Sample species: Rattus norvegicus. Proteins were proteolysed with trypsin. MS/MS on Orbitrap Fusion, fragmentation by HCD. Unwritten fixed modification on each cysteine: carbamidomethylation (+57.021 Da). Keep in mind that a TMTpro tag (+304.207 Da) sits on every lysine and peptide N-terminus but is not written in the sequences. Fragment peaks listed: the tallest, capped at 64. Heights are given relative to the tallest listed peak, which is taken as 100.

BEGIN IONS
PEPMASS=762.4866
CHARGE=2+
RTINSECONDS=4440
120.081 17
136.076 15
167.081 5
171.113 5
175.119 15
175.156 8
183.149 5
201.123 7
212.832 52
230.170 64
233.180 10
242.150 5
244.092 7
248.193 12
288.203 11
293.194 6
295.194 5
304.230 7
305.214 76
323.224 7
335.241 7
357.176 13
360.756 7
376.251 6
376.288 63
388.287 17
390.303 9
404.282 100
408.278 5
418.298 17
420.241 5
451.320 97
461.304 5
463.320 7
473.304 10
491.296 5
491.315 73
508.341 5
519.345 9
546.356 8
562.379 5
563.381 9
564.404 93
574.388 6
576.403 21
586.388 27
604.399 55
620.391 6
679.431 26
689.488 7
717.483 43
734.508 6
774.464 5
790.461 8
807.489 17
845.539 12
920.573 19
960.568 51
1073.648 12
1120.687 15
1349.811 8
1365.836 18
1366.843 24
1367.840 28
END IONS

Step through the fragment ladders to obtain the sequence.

The precursor, m/z 762.4866 with charge state 2+, has neutral mass 1522.959 Da.

y series read C-terminus first; origin at water plus a proton (19.018):
y1 451.320: +432.302 = K(+304.21)
y2 564.404: +113.084 = L/I
y3 679.431: +115.027 = D
y4 807.489: +128.058 = Q
y5 920.573: +113.084 = L/I
y7 1120.687: +200.114 = a gap consistent with L/I + S, or T + V
The last y ion falls 403.28 short of MH+, which corresponds to V with the terminal +304.21

b ladder as read from the N-terminus, with a proton (1.007) as the base:
b1 404.282: +403.275 = V with the terminal +304.21
b2 491.315: +87.033 = S
b3 604.399: +113.084 = L/I
b4 717.483: +113.084 = L/I
b5 845.539: +128.056 = Q
b6 960.568: +115.029 = D
b7 1073.648: +113.080 = L/I
MH+ minus water minus the last b ion: 432.31 = K(+304.21)

The spectrum is assigned to VSLLQDLK, calculated mass 1522.958 Da. The ladders do not distinguish L from I.

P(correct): 99%
Peak labels: 451.320 -> y1+, 564.404 -> y2+, 679.431 -> y3+, 807.489 -> y4+, 920.573 -> y5+, 1120.687 -> y7+, 404.282 -> b1+, 491.315 -> b2+, 604.399 -> b3+, 717.483 -> b4+, 845.539 -> b5+, 960.568 -> b6+, 1073.648 -> b7+, 790.461 -> y4-NH3+, 473.304 -> b2-H2O+, 586.388 -> b3-H2O+, 376.288 -> a1+, 463.320 -> a2+, 576.403 -> a3+, 689.488 -> a4+, 201.123 -> SL internal, 242.150 -> LQ internal, 244.092 -> QD internal, 357.176 -> LQD internal, 305.214 -> tag ion